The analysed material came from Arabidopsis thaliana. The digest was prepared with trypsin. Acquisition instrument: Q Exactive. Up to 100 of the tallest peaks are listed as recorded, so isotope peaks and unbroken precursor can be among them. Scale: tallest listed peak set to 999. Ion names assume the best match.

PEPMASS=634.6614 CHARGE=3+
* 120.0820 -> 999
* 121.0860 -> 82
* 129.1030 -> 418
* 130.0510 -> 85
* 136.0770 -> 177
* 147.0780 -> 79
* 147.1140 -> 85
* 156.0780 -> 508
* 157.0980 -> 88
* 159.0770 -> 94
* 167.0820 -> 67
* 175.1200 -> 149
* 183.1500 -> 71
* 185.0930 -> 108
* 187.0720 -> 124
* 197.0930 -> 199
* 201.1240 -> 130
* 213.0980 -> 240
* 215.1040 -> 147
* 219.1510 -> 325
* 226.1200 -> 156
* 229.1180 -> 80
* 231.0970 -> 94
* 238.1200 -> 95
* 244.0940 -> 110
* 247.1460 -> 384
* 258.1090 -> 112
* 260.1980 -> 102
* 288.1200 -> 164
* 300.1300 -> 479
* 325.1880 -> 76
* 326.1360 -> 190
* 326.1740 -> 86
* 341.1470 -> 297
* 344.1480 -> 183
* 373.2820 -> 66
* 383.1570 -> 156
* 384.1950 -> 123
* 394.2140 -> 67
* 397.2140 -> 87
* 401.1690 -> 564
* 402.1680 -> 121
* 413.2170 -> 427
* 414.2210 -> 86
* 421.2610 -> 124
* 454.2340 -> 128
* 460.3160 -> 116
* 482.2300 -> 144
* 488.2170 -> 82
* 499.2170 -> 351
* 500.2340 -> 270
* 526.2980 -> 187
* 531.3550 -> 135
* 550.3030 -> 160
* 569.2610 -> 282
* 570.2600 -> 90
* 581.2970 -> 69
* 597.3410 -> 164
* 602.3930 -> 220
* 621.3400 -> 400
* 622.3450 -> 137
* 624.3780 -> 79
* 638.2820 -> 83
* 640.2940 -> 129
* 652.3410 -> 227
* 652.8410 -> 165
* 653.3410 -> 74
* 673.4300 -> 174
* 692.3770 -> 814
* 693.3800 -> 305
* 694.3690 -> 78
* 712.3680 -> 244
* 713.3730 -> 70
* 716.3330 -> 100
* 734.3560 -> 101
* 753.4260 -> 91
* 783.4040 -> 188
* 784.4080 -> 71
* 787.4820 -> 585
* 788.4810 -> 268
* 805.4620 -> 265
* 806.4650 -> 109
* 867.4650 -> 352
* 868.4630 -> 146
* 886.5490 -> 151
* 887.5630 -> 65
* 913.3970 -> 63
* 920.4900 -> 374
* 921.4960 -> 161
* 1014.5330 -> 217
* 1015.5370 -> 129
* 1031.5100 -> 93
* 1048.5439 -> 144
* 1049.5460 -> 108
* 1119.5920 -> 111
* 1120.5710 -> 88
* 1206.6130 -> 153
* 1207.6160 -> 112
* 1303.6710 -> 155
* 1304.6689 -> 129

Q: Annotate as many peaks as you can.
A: 175.1200 [y1] | 421.2610 [y3] | 550.3030 [y4] | 621.3400 [y5] | 692.3770 [y6] | 805.4620 [y7] | 920.4900 [y8] | 1048.5439 [y9] | 1119.5920 [y10] | 1206.6130 [y11] | 1303.6710 [y12] | 652.3410 [y12++] | 215.1040 [b2] | 344.1480 [b3] | 401.1690 [b4] | 500.2340 [b5] | 197.0930 [b2-H2O] | 326.1360 [b3-H2O] | 383.1570 [b4-H2O] | 482.2300 [b5-H2O] | 581.2970 [b6-H2O] | 288.1200 [internal-TEG] | 499.2170 [internal-PSAQD] | 120.0820 [imm. F] | 121.0860 [imm. F isotope] | 622.3450 [y5 isotope] | 652.8410 [y12++ isotope] | 653.3410 [y12++ 2nd isotope] | 693.3800 [y6 isotope] | 806.4650 [y7 isotope] | 921.4960 [y8 isotope] | 1049.5460 [y9 isotope] | 1207.6160 [y11 isotope] | 1304.6689 [y12 isotope]

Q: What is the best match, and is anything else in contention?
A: (+42.01)-ATEGVVPSAQDIAAEFVR
Chance of being right: 99%

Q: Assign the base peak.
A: You are looking at imm. F at m/z 120.0820, which corresponds to the immonium ion of phenylalanine.

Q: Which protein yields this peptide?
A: (thale cress) hypothetical protein (AT9943_LOCUS5034, A0A7G2E565), residues 2 to 19; it is shared, with other genes numbering 3.

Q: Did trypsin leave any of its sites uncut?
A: No, none.

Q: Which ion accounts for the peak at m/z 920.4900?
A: m/z 920.4900 is labelled y8, which refers to the last 8 residues (DIAAEFVR), charge 1+.